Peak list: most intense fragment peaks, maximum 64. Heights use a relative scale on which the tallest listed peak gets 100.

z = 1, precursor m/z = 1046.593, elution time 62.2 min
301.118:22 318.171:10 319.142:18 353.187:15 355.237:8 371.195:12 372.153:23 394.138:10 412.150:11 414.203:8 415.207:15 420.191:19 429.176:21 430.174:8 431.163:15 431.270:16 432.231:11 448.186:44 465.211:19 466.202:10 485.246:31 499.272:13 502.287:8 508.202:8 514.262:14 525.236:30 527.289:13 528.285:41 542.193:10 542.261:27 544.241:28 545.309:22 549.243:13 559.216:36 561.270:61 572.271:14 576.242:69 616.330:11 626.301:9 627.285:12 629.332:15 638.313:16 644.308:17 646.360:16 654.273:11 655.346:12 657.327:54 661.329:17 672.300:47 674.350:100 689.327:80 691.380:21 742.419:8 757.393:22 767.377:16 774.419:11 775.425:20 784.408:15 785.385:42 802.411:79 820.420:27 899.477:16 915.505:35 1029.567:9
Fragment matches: 674.35 (b6), 802.41 (b7), 657.33 (b6-17), 448.19 (int FGNE), 785.39 (b7-17), 528.29 (b5-17), 820.42 (y7), 372.15 (int NEQ), 545.31 (b5), 301.12 (int GNE), 429.18 (int GNEQ), 319.14 (int FGN), 646.36 (a6), 431.27 (b4), 353.19 (int EQI-18), 655.35 (y6-18), 371.20 (int EQI), 432.23 (int IFGN), 616.33 (y5), 774.42 (a7), 1029.57 (p-17), 502.29 (y4), 355.24 (y3-18), 430.17 (int GNEQ M+1)
Match: IIFGNEQII (confidence 99%)
PTMs: none
Elemental formula: C49H79N11O14
Calculated monoisotopic mass: 1045.5808 Da
Explained intensity: 42%
Bond coverage: 5 of 8
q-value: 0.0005
Protein: Trafficking protein particle complex subunit 8 (TRAPPC8, Q9Y2L5)
Protein positions: 1181-1189
Precursor neutral mass: 1045.586 Da
Residues the ladder does not order: F3-G4

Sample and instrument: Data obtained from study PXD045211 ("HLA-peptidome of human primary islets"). organism=Homo sapiens. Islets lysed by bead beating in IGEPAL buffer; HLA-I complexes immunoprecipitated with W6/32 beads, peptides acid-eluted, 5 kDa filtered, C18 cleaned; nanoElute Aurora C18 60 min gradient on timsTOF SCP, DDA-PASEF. Sample details: material: pancreatic islets; clinical group: non-diabetic donor; treatment: none (untreated); extract: HLA class I-bound peptides (W6/32 immunoprecipitation). Enzyme: none (no digestion step). MS instrument: timsTOF SCP.